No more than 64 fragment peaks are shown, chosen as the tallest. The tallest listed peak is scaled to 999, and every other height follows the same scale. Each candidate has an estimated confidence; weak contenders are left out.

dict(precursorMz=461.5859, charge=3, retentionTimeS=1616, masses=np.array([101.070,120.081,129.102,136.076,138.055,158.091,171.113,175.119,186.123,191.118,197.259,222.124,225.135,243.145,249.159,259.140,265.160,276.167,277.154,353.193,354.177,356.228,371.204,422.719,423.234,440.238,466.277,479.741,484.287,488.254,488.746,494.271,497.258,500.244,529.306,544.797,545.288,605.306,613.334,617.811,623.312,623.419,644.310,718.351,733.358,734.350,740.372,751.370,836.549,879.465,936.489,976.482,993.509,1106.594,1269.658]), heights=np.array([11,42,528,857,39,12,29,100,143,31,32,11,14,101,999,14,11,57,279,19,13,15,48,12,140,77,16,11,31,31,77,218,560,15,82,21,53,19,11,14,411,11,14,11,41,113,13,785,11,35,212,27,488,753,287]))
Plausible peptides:
* IYIGGKQEAFTR | confident
PTMs: none
Calculated monoisotopic mass: 1381.7354 Da
Bonds covered: 11 of 11
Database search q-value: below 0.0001
Species: Sordaria macrospora
Annotated peaks:
- immonium Q, 101.07
- immonium F, 120.08
- immonium Y, 136.08
- y1-17, 158.09
- int IG, 171.11
- y1, 175.12
- int GK, 186.12
- int GGK, 243.15
- a2, 249.16
- b2-18, 259.14
- y2, 276.17
- b2, 277.15
- int IGGK, 356.23
- int GGKQ, 371.20
- y3, 423.23
- y7^2, 440.24
- y9-18^2, 488.25
- y9-17^2, 488.75
- y4, 494.27
- y9^2, 497.26
- y10-18^2, 544.80
- b10-18^2, 545.29
- y5-18, 605.31
- y5, 623.31
- y6-18, 733.36
- y6-17, 734.35
- y6, 751.37
- y7, 879.47
- y8, 936.49
- y9-17, 976.48
- y9, 993.51
- y10, 1106.59
- y11, 1269.66

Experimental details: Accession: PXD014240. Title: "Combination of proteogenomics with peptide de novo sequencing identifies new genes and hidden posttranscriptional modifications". The sample was sourced from Sordaria macrospora. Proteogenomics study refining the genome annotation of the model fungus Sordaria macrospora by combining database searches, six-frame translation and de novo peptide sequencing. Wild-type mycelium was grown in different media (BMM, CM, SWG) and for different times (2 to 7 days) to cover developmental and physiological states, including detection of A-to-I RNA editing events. Conditions of this sample: strain: R19027 (wild type); genotype: wild type; genome: PRJNA391581; material: mycelium; time: 7 days; medium: BMM liquid medium; method: trypsin digestion, pH 8. Peptides were produced with trypsin as the protease.